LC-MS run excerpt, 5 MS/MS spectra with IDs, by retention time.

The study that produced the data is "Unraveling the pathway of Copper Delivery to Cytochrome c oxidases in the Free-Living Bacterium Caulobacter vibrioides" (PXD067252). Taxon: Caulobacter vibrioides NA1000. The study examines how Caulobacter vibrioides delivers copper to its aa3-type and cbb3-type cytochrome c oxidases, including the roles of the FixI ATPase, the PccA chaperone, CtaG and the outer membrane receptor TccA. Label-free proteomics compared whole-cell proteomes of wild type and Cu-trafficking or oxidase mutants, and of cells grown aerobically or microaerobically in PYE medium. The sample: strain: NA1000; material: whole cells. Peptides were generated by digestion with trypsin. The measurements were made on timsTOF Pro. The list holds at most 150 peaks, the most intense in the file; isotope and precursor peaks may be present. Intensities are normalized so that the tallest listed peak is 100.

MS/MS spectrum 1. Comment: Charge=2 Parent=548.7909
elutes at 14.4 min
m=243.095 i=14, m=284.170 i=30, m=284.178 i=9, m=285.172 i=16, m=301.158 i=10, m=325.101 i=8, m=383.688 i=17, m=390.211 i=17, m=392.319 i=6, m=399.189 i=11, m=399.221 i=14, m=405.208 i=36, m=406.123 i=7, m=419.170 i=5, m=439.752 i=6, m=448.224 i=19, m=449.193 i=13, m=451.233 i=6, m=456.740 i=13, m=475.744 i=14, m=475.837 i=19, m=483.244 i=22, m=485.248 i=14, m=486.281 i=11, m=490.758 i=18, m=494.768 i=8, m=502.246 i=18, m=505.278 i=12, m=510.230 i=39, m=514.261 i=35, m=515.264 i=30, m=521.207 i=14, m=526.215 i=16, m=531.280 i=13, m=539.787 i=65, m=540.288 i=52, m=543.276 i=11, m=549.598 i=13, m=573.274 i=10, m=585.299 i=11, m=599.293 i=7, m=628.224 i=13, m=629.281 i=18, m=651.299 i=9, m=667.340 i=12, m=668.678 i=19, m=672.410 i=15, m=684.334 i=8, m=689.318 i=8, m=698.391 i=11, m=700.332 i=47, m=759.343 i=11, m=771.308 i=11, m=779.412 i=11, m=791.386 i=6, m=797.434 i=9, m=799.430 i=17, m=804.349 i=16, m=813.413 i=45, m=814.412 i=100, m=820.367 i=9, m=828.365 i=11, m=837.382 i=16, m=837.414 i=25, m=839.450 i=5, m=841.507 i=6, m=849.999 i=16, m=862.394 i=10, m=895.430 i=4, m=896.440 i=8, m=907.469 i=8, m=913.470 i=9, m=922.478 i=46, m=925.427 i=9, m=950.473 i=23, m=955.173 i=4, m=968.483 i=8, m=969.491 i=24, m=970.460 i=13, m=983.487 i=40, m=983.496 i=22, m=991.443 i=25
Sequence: LADLREDHK - 0.98
Peak annotations:
* 284.17 = y2
* 390.21 = y6-H2O^2+
* 399.22 = y6^2+
* 448.22 = y7-NH3^2+
* 456.74 = y7^2+
* 475.74 = b8^2+
* 483.24 = y8-H2O^2+
* 510.23 = y4-H2O
* 514.26 = internal DLRE
* 539.79 = precursor-H2O^2+
* 540.29 = precursor-H2O^2+ isotope
* 684.33 = y5
* 698.39 = b6
* 779.41 = y6-H2O
* 797.43 = y6
* 813.41 = b7
* 895.43 = y7-NH3
* 922.48 = a8
* 950.47 = b8
* 983.49 = y8

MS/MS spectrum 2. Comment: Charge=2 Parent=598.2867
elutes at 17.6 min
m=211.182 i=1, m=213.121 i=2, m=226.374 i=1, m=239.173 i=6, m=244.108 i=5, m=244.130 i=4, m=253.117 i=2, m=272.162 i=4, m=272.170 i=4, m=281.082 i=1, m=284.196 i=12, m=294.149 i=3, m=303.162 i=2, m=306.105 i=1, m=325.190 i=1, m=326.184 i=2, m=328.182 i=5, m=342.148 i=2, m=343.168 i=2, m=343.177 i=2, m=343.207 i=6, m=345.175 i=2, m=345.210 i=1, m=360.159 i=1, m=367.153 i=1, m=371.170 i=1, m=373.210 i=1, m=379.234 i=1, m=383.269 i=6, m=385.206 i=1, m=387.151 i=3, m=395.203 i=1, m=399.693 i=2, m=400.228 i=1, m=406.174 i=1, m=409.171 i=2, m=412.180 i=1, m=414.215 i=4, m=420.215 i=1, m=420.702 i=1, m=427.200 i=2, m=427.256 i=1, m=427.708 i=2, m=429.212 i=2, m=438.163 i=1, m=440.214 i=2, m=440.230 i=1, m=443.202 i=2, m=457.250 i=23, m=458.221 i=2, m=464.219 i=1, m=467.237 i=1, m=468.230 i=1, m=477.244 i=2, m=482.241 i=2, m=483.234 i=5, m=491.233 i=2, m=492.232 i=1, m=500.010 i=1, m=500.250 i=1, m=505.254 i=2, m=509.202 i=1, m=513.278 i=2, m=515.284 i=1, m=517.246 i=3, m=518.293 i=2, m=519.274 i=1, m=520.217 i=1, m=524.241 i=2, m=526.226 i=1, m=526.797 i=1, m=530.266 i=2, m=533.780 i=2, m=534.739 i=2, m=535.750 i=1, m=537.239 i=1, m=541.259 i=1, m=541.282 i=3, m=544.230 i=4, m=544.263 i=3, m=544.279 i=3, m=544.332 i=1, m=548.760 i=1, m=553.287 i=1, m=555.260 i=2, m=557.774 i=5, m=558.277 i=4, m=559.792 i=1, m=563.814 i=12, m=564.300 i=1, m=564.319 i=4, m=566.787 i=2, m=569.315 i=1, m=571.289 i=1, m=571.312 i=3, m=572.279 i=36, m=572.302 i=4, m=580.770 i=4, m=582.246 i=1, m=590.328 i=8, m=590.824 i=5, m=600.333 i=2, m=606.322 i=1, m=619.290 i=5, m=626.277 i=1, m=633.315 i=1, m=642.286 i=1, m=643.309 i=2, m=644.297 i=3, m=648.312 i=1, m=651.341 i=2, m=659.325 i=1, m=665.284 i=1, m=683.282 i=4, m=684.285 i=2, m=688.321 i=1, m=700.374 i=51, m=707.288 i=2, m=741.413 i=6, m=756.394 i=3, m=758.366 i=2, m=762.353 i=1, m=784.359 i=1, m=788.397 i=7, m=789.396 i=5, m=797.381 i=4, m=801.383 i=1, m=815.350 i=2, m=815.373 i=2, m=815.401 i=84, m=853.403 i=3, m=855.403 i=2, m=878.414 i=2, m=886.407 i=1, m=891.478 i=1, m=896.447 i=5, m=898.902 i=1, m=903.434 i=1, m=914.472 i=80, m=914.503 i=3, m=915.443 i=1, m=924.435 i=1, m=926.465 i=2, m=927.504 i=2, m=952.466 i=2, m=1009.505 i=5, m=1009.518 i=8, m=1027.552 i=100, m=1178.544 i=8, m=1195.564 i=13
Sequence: WGVAVHHDM(ox)K - 0.90
Peak annotations:
* 244.11 = b2
* 294.15 = y2
* 342.15 = y5^2+
* 343.18 = b3
* 345.18 = y3-CH4SO
* 385.21 = b7-H2O^2+
* 395.20 = y7-CH4SO^2+
* 409.17 = y3
* 414.22 = b4
* 427.20 = y7^2+
* 468.23 = y8-NH3^2+
* 505.25 = y9^2+
* 513.28 = b5
* 665.28 = y5-H2O
* 683.28 = y5
* 684.29 = y5 isotope
* 789.40 = y7-CH4SO
* 853.40 = y7
* 952.47 = y8
* 1009.51 = y9
* 1195.56 = precursor

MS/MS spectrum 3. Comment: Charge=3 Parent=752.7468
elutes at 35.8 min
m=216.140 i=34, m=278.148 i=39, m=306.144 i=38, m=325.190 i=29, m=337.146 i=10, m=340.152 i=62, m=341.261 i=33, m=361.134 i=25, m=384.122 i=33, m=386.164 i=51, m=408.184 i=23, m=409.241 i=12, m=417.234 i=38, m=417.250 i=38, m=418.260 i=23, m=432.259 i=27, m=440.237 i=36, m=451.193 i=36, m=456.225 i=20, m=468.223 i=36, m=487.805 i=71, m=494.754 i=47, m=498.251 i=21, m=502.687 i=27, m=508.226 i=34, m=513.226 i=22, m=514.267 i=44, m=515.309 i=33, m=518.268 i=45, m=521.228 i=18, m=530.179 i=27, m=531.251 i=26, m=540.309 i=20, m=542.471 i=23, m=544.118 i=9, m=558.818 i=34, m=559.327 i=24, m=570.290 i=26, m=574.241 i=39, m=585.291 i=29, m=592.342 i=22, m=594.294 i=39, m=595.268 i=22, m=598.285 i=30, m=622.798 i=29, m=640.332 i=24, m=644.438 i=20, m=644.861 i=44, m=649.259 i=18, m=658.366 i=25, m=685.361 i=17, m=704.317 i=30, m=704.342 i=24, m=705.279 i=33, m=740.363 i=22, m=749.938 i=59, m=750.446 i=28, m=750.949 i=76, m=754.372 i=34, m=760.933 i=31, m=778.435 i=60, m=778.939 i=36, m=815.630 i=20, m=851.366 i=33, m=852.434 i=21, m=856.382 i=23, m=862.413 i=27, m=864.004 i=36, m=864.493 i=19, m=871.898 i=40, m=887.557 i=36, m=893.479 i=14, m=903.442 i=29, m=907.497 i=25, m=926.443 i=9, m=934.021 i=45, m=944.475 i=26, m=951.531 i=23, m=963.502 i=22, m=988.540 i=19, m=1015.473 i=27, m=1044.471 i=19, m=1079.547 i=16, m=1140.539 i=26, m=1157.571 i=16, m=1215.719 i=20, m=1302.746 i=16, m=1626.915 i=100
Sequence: QEVSSVAGPVSVGSSELIINKR - 0.90
Peak annotations:
* 340.15 = b3-NH3
* 417.25 = y3
* 513.23 = b5-H2O
* 531.25 = b5
* 558.82 = y10^2+
* 740.36 = b8-H2O
* 749.94 = y14^2+
* 750.45 = y14^2+ isotope
* 778.44 = y15^2+
* 778.94 = y15^2+ isotope
* 1215.72 = y11
* 1302.75 = y12
* 1626.92 = y16

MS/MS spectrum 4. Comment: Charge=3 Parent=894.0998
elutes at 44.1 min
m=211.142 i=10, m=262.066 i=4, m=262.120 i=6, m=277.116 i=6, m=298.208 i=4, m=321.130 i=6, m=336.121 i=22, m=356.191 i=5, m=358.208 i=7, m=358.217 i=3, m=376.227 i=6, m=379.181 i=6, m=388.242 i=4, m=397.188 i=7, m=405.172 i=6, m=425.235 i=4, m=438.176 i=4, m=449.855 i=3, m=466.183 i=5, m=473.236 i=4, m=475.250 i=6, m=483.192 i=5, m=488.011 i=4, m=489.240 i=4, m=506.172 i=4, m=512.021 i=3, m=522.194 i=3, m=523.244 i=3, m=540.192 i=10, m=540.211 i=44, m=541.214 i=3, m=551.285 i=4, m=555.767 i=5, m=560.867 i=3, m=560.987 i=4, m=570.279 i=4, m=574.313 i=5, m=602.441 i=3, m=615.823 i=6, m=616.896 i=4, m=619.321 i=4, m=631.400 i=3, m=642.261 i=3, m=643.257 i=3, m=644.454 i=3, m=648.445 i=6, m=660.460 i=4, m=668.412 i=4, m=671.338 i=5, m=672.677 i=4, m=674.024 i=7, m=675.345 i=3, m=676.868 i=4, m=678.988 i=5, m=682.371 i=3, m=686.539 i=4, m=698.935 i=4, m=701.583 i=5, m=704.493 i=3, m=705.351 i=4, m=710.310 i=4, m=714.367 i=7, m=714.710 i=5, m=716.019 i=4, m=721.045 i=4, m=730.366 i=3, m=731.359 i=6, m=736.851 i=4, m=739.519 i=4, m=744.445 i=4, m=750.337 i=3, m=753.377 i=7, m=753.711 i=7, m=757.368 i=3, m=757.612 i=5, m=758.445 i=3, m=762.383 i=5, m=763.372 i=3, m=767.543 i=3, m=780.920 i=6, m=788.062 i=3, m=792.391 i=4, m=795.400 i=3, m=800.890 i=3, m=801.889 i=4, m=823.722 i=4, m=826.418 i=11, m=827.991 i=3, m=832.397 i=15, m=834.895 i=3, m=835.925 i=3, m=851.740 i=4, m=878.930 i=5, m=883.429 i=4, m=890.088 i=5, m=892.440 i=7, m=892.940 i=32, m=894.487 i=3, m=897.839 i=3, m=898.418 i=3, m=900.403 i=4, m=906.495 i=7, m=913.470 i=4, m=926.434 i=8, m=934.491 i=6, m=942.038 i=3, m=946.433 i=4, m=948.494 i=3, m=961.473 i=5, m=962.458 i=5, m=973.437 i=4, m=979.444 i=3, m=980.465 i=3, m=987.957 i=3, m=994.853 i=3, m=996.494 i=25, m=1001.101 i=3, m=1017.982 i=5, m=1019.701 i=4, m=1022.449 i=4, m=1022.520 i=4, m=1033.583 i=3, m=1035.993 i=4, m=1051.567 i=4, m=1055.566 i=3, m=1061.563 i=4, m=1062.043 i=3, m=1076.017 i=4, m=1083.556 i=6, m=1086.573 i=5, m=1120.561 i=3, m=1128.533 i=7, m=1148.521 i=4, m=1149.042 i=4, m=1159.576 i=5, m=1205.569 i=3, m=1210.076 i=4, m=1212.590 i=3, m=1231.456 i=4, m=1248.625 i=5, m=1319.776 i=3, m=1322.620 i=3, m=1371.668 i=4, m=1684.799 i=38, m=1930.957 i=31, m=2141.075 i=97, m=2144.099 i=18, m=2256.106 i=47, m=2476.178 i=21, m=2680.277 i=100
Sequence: GFGYDPIFVPEGHALTFGEMEPAAK - 0.90
Peak annotations:
* 211.14 = internal PI
* 262.12 = b3
* 336.12 = internal GYD
* 379.18 = y7-H2O^2+
* 483.19 = internal FGYD
* 489.24 = internal YDPI
* 522.19 = b5-H2O
* 540.21 = b5
* 541.21 = b5 isotope
* 750.34 = b7
* 757.37 = y7-H2O
* 800.89 = b15^2+
* 832.40 = y8
* 883.43 = y17-H2O^2+
* 892.44 = y17^2+
* 979.44 = y9
* 996.49 = b9
* 1017.98 = b19^2+
* 1022.52 = y19^2+
* 1062.04 = y20-H2O^2+
* 1128.53 = y21^2+
* 1210.08 = y22^2+
* 1684.80 = y16
* 1930.96 = y18
* 2141.08 = y20
* 2256.11 = y21
* 2476.18 = y23
* 2680.28 = precursor

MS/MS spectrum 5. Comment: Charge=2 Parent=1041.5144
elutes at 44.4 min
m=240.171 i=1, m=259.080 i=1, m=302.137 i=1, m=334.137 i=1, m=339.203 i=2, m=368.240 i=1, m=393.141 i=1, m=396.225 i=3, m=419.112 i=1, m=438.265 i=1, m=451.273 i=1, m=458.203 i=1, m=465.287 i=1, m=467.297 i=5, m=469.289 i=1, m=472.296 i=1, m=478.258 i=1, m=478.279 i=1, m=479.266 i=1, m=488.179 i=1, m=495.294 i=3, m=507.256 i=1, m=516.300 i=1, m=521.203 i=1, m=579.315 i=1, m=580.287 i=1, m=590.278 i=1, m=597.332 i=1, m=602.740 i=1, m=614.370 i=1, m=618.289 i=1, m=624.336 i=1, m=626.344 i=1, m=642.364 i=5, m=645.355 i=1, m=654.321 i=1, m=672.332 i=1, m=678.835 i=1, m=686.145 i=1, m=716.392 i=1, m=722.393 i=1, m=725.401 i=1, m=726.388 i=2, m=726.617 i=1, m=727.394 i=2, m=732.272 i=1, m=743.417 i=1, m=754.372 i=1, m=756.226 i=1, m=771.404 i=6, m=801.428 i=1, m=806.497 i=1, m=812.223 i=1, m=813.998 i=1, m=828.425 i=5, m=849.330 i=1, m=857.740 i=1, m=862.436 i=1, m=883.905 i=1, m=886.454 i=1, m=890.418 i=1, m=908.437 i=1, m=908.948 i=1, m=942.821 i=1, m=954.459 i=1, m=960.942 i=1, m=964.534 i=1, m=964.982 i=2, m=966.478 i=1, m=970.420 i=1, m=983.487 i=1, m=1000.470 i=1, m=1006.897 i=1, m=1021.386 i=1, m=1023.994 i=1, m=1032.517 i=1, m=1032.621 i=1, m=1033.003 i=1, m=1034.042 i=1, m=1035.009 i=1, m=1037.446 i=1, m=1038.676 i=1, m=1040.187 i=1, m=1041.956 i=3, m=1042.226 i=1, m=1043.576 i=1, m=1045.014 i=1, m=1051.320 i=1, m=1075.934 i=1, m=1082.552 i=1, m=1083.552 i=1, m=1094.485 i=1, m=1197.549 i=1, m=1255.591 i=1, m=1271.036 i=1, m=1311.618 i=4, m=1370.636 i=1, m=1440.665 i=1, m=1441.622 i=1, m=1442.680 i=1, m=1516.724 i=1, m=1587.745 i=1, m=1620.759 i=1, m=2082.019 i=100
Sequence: GPIQVFEGGDVQEFDFVAK - 0.90
Peak annotations:
* 240.17 = a3
* 396.23 = b4
* 467.30 = a5
* 495.29 = b5
* 579.32 = y5
* 614.37 = a6
* 642.36 = b6
* 726.39 = y6
* 727.39 = y6 isotope
* 754.37 = b7-NH3
* 771.40 = b7
* 828.43 = b8
* 983.49 = y8
* 1000.47 = b10
* 1032.52 = precursor-H2O^2+
* 1033.00 = precursor-NH3^2+
* 1082.55 = y9
* 1083.55 = y9 isotope
* 1311.62 = y12
* 1440.67 = y13
* 1587.75 = y14
* 2082.02 = precursor